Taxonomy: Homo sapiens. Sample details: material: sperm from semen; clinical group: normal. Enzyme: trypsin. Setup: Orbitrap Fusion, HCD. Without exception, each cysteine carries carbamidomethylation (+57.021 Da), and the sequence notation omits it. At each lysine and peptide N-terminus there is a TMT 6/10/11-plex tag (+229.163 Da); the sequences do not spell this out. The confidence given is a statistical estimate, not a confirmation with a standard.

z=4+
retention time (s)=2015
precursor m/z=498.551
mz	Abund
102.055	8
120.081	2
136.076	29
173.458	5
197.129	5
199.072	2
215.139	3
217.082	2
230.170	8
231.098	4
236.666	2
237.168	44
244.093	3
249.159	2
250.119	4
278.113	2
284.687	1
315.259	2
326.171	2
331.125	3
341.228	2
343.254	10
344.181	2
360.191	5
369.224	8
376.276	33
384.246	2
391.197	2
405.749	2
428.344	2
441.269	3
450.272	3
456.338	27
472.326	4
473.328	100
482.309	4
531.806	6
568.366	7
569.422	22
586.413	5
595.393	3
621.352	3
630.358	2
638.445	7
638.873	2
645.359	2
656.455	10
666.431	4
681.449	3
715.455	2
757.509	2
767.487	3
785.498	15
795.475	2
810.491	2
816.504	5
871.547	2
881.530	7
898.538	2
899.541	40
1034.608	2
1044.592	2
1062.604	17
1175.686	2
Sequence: LILSENYLTELPK
Chance of being right: 0.99
Elemental formula: C87[13C]8H157N17[15N]2O26
Theoretical neutral mass: 1990.1756 Da
Backbone bonds with an ion: 12 of 12
Precursor neutral mass: 1990.175 Da
Annotation: {"y2": 473.33, "y2^2": 237.17, "b6": 899.54, "y1": 376.28, "Y immonium": 136.08, "b2": 456.34, "b3": 569.42, "b7": 1062.60, "b5": 785.50, "b4": 656.46, "b1": 343.25, "intact tag": 230.17, "E immonium": 102.06, "b4-18": 638.45, "b6-18": 881.53, "y5": 816.50, "y3": 586.41, "int. LT-18": 197.13, "int. NY-28": 250.12, "int. TE": 231.10, "int. LT": 215.14, "int. EN": 244.09, "b5-18": 767.49, "int. SEN": 331.13, "y4": 715.46, "b8": 1175.69, "a6": 871.55, "int. SE": 217.08, "int. LTE-18": 326.17, "b7-18": 1044.59, "int. NYL": 391.20, "int. NY": 278.11, "a1": 315.26, "a2": 428.34, "a7": 1034.61, "int. LTE": 344.18, "int. SE-18": 199.07}